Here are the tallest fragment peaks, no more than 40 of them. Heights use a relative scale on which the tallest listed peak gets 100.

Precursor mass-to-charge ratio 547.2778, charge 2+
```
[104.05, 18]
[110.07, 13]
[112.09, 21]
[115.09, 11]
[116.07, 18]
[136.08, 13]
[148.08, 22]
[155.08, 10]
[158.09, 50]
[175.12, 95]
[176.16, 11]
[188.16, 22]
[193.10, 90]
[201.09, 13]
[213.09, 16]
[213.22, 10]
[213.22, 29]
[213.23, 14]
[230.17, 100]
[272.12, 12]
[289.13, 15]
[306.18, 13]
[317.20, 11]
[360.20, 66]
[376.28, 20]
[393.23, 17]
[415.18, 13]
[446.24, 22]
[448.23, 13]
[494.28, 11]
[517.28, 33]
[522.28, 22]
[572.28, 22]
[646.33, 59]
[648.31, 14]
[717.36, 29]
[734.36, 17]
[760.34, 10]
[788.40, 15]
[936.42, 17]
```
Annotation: 230.17 tag ion; 175.12 y1; 646.33 b4; 158.09 y1-NH3; 517.28 b3; 717.36 b5; 446.24 b2; 112.09 Imm-R-NH3; 104.05 Imm-M; 289.13 y2-NH3; 788.40 b6; 648.31 y6; 448.23 y4; 272.12 int(AEA); 317.20 b1
Best hit: [+229.1629]-SEAEAAMR
ID confidence: 0.99
PTMs: a TMT 6/10/11-plex tag on the N-terminus
Formula: C41[13C]4H77N12[15N]O16S
Monoisotopic mass: 1092.5436 Da
Precursor error: -2.4 ppm
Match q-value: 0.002
Observed mass: 1092.541 Da
Order not fixed by the main ion series: none

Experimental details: The biological source of the sample is Drosophila melanogaster. iPOND (isolation of proteins on nascent DNA) coupled to TMT quantitative proteomics was used to identify replication fork-associated proteins in post-MZT Drosophila embryos and cultured S2 cells. EdU pulse-labelled samples were compared with thymidine chase controls across biological replicates multiplexed in one TMT experiment per system. Experimental condition: material: whole embryos; time: 3-5 h after egg laying (post-MZT); extract: iPOND streptavidin pull-down of EdU-labelled nascent chromatin; multiplexed conditions: EdU pulse and thymidine chase replicates. Peptides were generated by digestion with trypsin. Fragmentation method: HCD.